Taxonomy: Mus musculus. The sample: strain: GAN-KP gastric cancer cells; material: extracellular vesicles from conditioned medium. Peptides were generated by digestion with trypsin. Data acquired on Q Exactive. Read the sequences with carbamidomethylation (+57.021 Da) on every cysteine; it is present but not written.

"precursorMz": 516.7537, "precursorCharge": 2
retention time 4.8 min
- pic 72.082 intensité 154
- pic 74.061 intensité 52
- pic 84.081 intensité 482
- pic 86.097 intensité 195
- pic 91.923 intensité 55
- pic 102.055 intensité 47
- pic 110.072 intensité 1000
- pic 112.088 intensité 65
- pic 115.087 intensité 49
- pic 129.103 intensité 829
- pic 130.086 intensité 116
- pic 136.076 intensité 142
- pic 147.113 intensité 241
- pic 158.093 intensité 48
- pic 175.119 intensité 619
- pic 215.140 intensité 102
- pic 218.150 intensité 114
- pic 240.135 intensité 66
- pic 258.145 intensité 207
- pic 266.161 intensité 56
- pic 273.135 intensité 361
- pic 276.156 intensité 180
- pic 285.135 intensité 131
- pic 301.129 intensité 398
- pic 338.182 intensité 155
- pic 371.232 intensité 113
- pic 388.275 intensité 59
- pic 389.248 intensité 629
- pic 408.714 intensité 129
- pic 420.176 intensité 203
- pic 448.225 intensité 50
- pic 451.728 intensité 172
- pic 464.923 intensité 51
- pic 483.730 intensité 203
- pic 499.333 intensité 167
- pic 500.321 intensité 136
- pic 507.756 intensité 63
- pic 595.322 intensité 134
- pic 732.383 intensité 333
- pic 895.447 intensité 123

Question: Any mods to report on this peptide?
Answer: No, none to report.

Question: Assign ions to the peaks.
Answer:
y1 +R 175.119
y2 +Y 338.182
y4 +KE 595.322
y5 +H 732.383
y6 +Y 895.447
y6^2 448.225
b2 +HY 301.129
y1-NH3 158.093
b3-H2O 420.176
a2 273.135
precursor-H2O^2 507.756
internal KE-H2O 240.135
internal KE 258.145
internal HK 266.161
imm K-NH3 84.081
imm E 102.055
imm H 110.072
imm R-NH3 112.088
imm Y 136.076

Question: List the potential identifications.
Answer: HYHKEYR, 99%

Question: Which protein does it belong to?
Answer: Large ribosomal subunit protein uL30 (Rpl7, P14148), residues 78 to 84.

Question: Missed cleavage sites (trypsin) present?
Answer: Yes, 1: after K4.

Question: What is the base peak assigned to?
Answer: m/z 110.072 is imm H: the immonium ion of histidine.

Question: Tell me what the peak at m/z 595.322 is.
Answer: Ion: y4. m/z: 595.322. Corresponds to the last 4 residues (KEYR), charge 1+.